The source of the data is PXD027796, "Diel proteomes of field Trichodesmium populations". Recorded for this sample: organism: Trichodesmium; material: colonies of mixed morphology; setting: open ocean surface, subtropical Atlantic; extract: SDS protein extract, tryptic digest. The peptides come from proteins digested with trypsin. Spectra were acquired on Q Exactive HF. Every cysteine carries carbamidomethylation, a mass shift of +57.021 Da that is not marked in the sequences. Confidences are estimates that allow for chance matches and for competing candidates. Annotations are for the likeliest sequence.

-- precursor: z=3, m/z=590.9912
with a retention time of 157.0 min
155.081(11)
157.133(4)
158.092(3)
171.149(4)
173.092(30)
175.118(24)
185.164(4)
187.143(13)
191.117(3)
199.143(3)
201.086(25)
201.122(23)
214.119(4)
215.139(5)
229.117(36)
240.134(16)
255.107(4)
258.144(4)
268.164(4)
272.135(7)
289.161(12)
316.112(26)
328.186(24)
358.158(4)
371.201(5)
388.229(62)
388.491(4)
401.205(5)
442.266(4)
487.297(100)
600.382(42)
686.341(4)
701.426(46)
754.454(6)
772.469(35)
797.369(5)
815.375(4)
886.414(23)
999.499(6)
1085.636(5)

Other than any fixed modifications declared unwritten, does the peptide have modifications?
None.

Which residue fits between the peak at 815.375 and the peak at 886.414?
The interval measures 71.039 and matches alanine (A), residue mass 71.037.

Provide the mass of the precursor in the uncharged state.
1769.952 Da, obtained as 3 × (m/z − 1.00728).

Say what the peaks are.
175.118 -> y1; 289.161 -> y2; 388.229 -> y3; 487.297 -> y4; 600.382 -> y5; 701.426 -> y6; 772.469 -> y7; 1085.636 -> y10; 201.086 -> b2; 316.112 -> b3; 686.341 -> b6; 815.375 -> b7; 886.414 -> b8; 999.499 -> b9; 158.092 -> y1-NH3; 272.135 -> y2-NH3; 371.201 -> y3-NH3; 754.454 -> y7-H2O; 797.369 -> b7-H2O; 173.092 -> a2; 171.149 -> internal VV-CO; 187.143 -> internal TL-CO; 199.143 -> internal VV; 201.122 -> internal DI-CO; 214.119 -> internal VN; 215.139 -> internal TL; 229.117 -> internal DI; 240.134 -> internal EK-H2O; 258.144 -> internal EK; 358.158 -> internal EDI; 442.266 -> internal KEAL

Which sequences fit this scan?
AEDIEKEALATLVVNR
P(correct): 99%

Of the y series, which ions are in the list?
y1, y2, y3, y4, y5, y6, y7 and y10.

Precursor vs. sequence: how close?
The expected m/z is 590.9914, making the error -0.3 ppm.